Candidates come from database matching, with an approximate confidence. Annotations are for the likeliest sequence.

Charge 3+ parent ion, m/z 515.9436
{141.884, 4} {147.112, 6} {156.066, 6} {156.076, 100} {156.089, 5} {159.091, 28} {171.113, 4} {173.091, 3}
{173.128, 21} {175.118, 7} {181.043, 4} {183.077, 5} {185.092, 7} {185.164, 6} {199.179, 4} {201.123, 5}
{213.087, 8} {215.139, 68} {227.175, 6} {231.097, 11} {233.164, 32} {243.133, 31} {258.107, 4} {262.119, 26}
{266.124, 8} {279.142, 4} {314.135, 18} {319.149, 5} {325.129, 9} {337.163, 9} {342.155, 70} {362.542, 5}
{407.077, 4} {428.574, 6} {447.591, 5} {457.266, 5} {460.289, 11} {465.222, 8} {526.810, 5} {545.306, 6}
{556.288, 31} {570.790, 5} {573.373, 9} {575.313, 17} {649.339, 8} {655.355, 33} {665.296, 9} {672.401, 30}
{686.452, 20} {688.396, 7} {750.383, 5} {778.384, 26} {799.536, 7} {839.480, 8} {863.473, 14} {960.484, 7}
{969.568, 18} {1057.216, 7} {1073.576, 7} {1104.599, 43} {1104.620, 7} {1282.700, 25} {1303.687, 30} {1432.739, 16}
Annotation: y1 +H (156.076); y2 +W (342.155); y4 +TL (556.288); y5 +V (655.355); y7 +AL (839.480); y9 +HQ (1104.599); y11 +AQ (1303.687); y12 +E (1432.739); b2 +LE (243.133); b7 (778.384); b10-H2O (1073.576); a2 (215.139); a7 (750.383); internal-VT-CO (173.128); internal-VT (201.123); internal-QH (266.124); internal-AQH (337.163); internal-AQHQ (465.222); W immonium (159.091)
Likeliest peptide: LEAQHQALVTLWH
How sure: very strong, 99%
PTMs: none
Calculated monoisotopic mass: 1544.8100 Da
Precursor mass error: -0.6 ppm
Bonds covered: 9 of 12
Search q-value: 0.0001
Protein: Plectin (PLEC, Q15149)
Location: 1009-1021
Protein's organism: Homo sapiens
Precursor neutral mass: 1544.809 Da
Cleavage: one end was not made by the enzyme
Residues the ladder does not order: A3-Q4, H5-Q6, T10-L11

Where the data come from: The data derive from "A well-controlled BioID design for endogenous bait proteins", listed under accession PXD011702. Material from Homo sapiens was analysed. The sample: strain: HCT116; material: cells; treatment: doxorubicin and biotin; dose: doxorubicin 1 µM; biotin 50 µM; time: 24 h; medium: McCoy's 5A with dialyzed FBS; extract: streptavidin enrichment of biotinylated proteins. The protease here was trypsin. The experiment used Q Exactive as its mass spectrometer. Fragment m/z values are singly charged equivalents where a charge could be assigned, and as recorded otherwise.